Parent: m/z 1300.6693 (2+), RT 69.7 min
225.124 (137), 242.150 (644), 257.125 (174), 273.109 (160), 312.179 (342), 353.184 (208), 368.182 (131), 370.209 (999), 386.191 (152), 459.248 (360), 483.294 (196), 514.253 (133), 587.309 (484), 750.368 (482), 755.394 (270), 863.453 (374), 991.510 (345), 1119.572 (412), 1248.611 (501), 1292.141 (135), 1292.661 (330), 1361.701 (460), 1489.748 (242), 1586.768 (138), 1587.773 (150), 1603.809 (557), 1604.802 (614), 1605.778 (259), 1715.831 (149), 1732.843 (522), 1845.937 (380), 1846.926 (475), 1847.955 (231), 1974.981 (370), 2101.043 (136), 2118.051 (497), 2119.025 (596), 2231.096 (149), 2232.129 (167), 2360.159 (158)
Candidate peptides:
1. IQQIE(me)ELENQLEQQLYQFHR	0.75
2. IQQIEE(me)LENQLEQQLYQFHR	0.10
Positional isomers that this scan does not fully resolve.
Neutral mass: 2599.324 Da
Annotation, taking the likeliest candidate: 370.209 -> b3+; 242.150 -> b2+; 1604.802 -> y12+ 13C; 1603.809 -> y12+; 1732.843 -> y13+; 1248.611 -> y9+; 2118.051 -> y16+; 587.309 -> y4+; 750.368 -> y5+; 1846.926 -> y14+ 13C; 1361.701 -> y10+; 1119.572 -> y8+; 1845.937 -> y14+; 863.453 -> y6+; 1974.981 -> y15+; 459.248 -> y3+; 991.510 -> y7+; 312.179 -> y2+; 755.394 -> b6+; 1489.748 -> y11+; 353.184 -> b3-NH3+; 483.294 -> b4+; 257.125 -> internal QQ; 273.109 -> internal E(me)E; 386.191 -> internal IE(me)E; 1587.773 -> y12-NH3+ 13C; 2231.096 -> y17+; 1715.831 -> y13-NH3+; 1586.768 -> y12-NH3+; 225.124 -> b2-NH3+; 1292.141 -> precursor-NH3++; 514.253 -> internal QIE(me)E; 368.182 -> internal IE(me)E-H2O

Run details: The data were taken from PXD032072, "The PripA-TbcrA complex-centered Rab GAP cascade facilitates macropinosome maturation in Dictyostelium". The sample originates from Dictyostelium discoideum. Digestion was done with trypsin. The instrument was Q Exactive, and the fragmentation method was HCD.